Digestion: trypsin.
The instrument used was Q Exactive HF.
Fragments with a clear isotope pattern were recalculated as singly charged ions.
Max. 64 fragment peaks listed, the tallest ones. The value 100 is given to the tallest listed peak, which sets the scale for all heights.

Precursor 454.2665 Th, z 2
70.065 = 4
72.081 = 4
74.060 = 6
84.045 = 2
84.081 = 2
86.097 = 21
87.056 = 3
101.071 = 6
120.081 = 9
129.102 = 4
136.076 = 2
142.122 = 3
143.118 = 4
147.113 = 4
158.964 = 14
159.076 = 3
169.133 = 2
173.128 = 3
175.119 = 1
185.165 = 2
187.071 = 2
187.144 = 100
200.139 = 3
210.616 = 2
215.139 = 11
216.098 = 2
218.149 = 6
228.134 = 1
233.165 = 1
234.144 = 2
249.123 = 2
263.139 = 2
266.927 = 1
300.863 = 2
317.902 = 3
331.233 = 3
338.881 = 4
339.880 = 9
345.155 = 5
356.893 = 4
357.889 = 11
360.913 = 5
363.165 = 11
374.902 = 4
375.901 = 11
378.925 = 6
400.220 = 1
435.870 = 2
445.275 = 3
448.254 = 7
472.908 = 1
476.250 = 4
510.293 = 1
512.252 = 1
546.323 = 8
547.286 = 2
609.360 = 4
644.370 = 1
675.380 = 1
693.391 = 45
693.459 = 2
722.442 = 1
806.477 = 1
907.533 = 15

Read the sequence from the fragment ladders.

The precursor has m/z 454.2665 and charge 2+, which gives a neutral mass of 906.518 Da.

The y series goes from the C-terminus, and its starting value is water plus a proton (19.018):
y1 147.113: +128.095 = K
y2 218.149: +71.036 = A
y3 331.233: +113.084 = L/I
y4 445.275: +114.042 = N
y5 546.323: +101.048 = T
y6 693.391: +147.068 = F
y7 806.477: +113.086 = L/I
What remains between the final y ion and the whole peptide (MH+)? 101.05 = T

The peptide TIFTNIAK is the match, with a theoretical mass of 906.517 Da. The masses do not tell L from I, so that choice is not read from the ladders.

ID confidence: very strong, 99%
Marked peaks: 74.060 a1; 84.081 immonium K-NH3; 86.097 immonium L/I; 87.056 immonium N; 120.081 immonium F; 129.102 y1-H2O; 147.113 y1; 187.144 a2; 200.139 y2-H2O; 215.139 b2; 216.098 internal TN; 218.149 y2; 228.134 internal NI; 249.123 internal FT; 331.233 y3; 345.155 internal FTN-H2O; 363.165 internal FTN; 400.220 internal TNIA; 445.275 y4; 476.250 internal IFTN; 546.323 y5; 675.380 y6-H2O; 693.391 y6; 806.477 y7